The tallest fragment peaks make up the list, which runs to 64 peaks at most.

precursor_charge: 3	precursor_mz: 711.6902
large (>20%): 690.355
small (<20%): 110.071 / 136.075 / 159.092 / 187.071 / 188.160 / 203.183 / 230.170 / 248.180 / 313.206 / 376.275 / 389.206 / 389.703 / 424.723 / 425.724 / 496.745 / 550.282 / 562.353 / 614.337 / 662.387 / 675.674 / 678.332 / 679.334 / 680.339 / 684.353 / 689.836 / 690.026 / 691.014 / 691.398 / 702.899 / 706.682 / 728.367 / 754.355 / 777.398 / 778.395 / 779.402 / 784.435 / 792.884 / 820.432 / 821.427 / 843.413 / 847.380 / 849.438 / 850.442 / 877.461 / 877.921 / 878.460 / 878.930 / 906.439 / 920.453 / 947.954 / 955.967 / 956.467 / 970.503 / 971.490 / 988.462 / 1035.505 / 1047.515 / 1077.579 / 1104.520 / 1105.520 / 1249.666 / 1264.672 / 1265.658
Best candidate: [TMT6plex]-M[Oxidation]ATEVAADSLGEEWK[TMT6plex] + a sodium ion in place of a proton (+21.982 Da) (site open) (prob. 90%)
Marked peaks: y1 at 376.28; y2 at 562.35; y3 at 691.40; y4 at 820.43; y5 at 877.46; y7 at 1077.58; y11^2+ at 728.37; y12^2+ at 792.88; y13^2+ at 843.41; y14^2+ at 878.93; b4 at 678.33; b5 at 777.40; b4-64 at 614.34; b6-64 at 784.44; parent-64^3+ at 690.36; imm(W) at 159.09; cleaved tag at 230.17

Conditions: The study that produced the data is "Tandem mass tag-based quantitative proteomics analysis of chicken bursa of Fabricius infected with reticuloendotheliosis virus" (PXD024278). The sample was obtained from Gallus gallus. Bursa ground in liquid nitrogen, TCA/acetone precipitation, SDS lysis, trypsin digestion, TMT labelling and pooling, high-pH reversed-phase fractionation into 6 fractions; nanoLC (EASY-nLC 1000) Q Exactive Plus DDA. Recorded for this sample: strain: specific-pathogen-free chicken; material: bursa of Fabricius; fraction: 5. Enzymatic digestion was performed using trypsin. The instrument was Q Exactive Plus, and the fragmentation method was HCD.